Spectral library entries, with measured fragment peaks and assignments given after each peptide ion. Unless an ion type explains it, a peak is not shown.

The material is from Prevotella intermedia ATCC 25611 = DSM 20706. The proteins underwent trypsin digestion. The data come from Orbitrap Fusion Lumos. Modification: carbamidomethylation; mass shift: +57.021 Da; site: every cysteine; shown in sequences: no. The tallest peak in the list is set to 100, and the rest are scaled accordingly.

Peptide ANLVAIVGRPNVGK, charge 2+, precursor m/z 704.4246
• picco 129.1019 int. 3 y(1)-H2O
• picco 130.0861 int. 1 y(1)-NH3
• picco 147.1124 int. 4 y(1)
• picco 157.1332 int. 2 internal-AI-CO
• picco 158.0920 int. 2 a(2)
• picco 169.0605 int. 4 b(2)-NH3
• picco 171.1127 int. 2 internal-VA
• picco 185.1280 int. 2 internal-AI
• picco 185.1646 int. 5 internal-LV-CO
• picco 186.0871 int. 86 b(2)
• picco 186.1236 int. 2 y(2)-H2O
• picco 200.1391 int. 2 internal-NL-CO
• picco 204.1340 int. 8 y(2)
• picco 212.1027 int. 2 internal-PN
• picco 213.1596 int. 5 internal-LV
• picco 228.1341 int. 3 internal-NL
• picco 271.1764 int. 10 a(3)
• picco 281.1612 int. 2 b(3)-H2O
• picco 284.1968 int. 7 internal-LVA
• picco 299.1713 int. 81 b(3)
• picco 303.2024 int. 3 y(3)
• picco 311.1720 int. 2 internal-PNV
• picco 313.1976 int. 2 internal-VGR
• picco 327.2023 int. 4 internal-NLV
• picco 370.2447 int. 7 a(4)
• picco 381.2135 int. 6 b(4)-NH3
• picco 398.2395 int. 18 b(4)
• picco 426.2817 int. 2 internal-IVGR
• picco 441.2813 int. 4 a(5)
• picco 452.2502 int. 10 b(5)-NH3
• picco 469.2764 int. 13 b(5)
• picco 505.8088 int. 6 y(10)(2+)
• picco 514.2980 int. 11 y(5)
• picco 554.3657 int. 2 a(6)
• picco 555.3431 int. 7 y(11)(2+)
• picco 565.3351 int. 4 b(6)-NH3
• picco 582.3604 int. 4 b(6)
• picco 611.8853 int. 2 y(12)(2+)
• picco 670.3992 int. 4 y(6)
• picco 710.3956 int. 3 y(7)-NH3
• picco 727.4202 int. 42 y(7)
• picco 809.4658 int. 4 y(8)-NH3
• picco 826.4884 int. 53 y(8)
• picco 894.5484 int. 4 b(9)
• picco 922.5532 int. 2 y(9)-NH3
• picco 939.5721 int. 46 y(9)
• picco 993.5858 int. 6 y(10)-NH3
• picco 1010.6088 int. 100 y(10)
• picco 1092.6598 int. 2 y(11)-NH3
• picco 1105.6473 int. 2 b(11)
• picco 1109.6766 int. 28 y(11)
• picco 1176.7179 int. 3 a(12)
• picco 1204.7167 int. 2 b(12)
• picco 1205.7169 int. 2 b(12) M+1
• picco 1222.7594 int. 4 y(12)
• picco 1261.7329 int. 1 b(13)
Reliability: 0.99

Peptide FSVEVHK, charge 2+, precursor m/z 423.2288
• picco 84.0804 int. 5 imm. K-NH3
• picco 110.0709 int. 16 imm. H
• picco 120.0804 int. 100 imm. F
• picco 129.1019 int. 7 y(1)-H2O
• picco 130.0857 int. 4 y(1)-NH3
• picco 147.1124 int. 7 y(1)
• picco 159.1125 int. 4 internal-SV-CO
• picco 169.0973 int. 2 internal-SV-H2O
• picco 187.1076 int. 3 internal-SV
• picco 201.1239 int. 2 internal-VE-CO
• picco 207.1126 int. 19 a(2)
• picco 209.1400 int. 1 internal-VH-CO
• picco 217.0968 int. 2 b(2)-H2O
• picco 229.1185 int. 2 internal-VE
• picco 235.1075 int. 6 b(2)
• picco 237.1344 int. 6 internal-VH
• picco 266.1611 int. 10 y(2)-H2O
• picco 284.1717 int. 22 y(2)
• picco 316.1496 int. 4 internal-SVE
• picco 366.1771 int. 5 internal-EVH
• picco 383.2403 int. 7 y(3)
• picco 465.2469 int. 4 internal-VEVH
• picco 494.2715 int. 3 y(4)-H2O
• picco 512.2829 int. 8 y(4)
• picco 593.3386 int. 2 y(5)-H2O
• picco 611.3511 int. 10 y(5)
• picco 698.3833 int. 18 y(6)
Reliability: 0.99

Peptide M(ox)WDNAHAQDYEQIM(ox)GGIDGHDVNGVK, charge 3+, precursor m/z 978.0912
• picco 110.0712 int. 32 imm. H
• picco 129.1020 int. 55 y(1)-H2O
• picco 130.0859 int. 36 y(1)-NH3
• picco 136.0755 int. 89 imm. Y
• picco 147.1126 int. 68 y(1)
• picco 306.1274 int. 32 a(2)
• picco 315.1300 int. 19 internal-AQD
• picco 417.2462 int. 32 y(4)
• picco 516.3139 int. 49 y(5)
• picco 543.2127 int. 32 b(9)(2+)
• picco 584.2916 int. 23 y(12)(2+)
• picco 631.3423 int. 45 y(6)
• picco 689.2621 int. 27 b(11)(2+)
• picco 753.2866 int. 31 b(12)(2+)
• picco 771.2866 int. 27 b(6)
• picco 825.4224 int. 79 y(8)
• picco 842.3305 int. 29 b(7)
• picco 940.4467 int. 92 y(9)
• picco 1085.4113 int. 28 b(9)
• picco 1167.5768 int. 100 y(12)
• picco 1184.4725 int. 28 b(10)-CH4SO
• picco 1250.6133 int. 63 y(13)-CH4SO
• picco 1314.6101 int. 38 y(13)
• picco 1377.5161 int. 67 b(11)
• picco 1441.5819 int. 30 b(12)-CH4SO
• picco 1505.5745 int. 31 b(12)
• picco 1618.6493 int. 30 b(13)
Reliability: 0.99

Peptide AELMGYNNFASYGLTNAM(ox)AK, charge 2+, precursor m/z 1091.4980
• picco 120.0804 int. 14 imm. F
• picco 129.1019 int. 22 y(1)-H2O
• picco 130.0860 int. 13 y(1)-NH3
• picco 136.0754 int. 29 imm. Y
• picco 147.1126 int. 19 y(1)
• picco 173.0919 int. 19 a(2)
• picco 201.0870 int. 100 b(2)
• picco 218.1500 int. 13 y(2)
• picco 286.1745 int. 7 a(3)
• picco 287.1352 int. 12 internal-TNA
• picco 301.1881 int. 21 y(3)-CH4SO
• picco 302.1516 int. 9 internal-LMG
• picco 314.1711 int. 77 b(3)
• picco 365.1859 int. 29 y(3)
• picco 372.2250 int. 16 y(4)-CH4SO
• picco 436.2235 int. 24 y(4)
• picco 449.1795 int. 9 internal-GYNN
• picco 466.1758 int. 9 internal-MGYN
• picco 486.2678 int. 20 y(5)-CH4SO
• picco 502.2343 int. 8 b(5)
• picco 550.2660 int. 23 y(5)
• picco 587.3158 int. 35 y(6)-CH4SO
• picco 651.3141 int. 32 y(6)
• picco 757.4224 int. 41 y(8)-CH4SO
• picco 821.4210 int. 42 y(8)
• picco 920.4817 int. 26 y(9)-CH4SO
• picco 984.4819 int. 21 y(9)
• picco 1007.5168 int. 49 y(10)-CH4SO
• picco 1071.5148 int. 34 y(10)
• picco 1078.5531 int. 35 y(11)-CH4SO
• picco 1142.5505 int. 37 y(11)
• picco 1225.6287 int. 17 y(12)-CH4SO
• picco 1289.6217 int. 15 y(12)
• picco 1403.6589 int. 9 y(13)
• picco 1453.7084 int. 17 y(14)-CH4SO
• picco 1673.7830 int. 9 y(16)-CH4SO
Reliability: 0.99

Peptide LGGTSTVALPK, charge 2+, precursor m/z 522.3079
• picco 86.0960 int. 100 imm. L/I
• picco 129.1018 int. 29 y(1)-H2O
• picco 130.0859 int. 9 y(1)-NH3
• picco 143.1175 int. 14 a(2)
• picco 147.1127 int. 8 y(1)
• picco 171.1125 int. 29 b(2)
• picco 226.1550 int. 6 y(2)-H2O
• picco 228.1340 int. 12 b(3)
• picco 244.1654 int. 47 y(2)
• picco 428.2854 int. 6 y(4)
• picco 527.3521 int. 7 y(5)
• picco 628.3978 int. 6 y(6)
• picco 669.3582 int. 10 b(8)-H2O
• picco 715.4346 int. 24 y(7)
• picco 816.4775 int. 6 y(8)
• picco 873.5029 int. 16 y(9)
• picco 912.5126 int. 8 y(10)-H2O
• picco 930.5269 int. 35 y(10)
Reliability: 0.99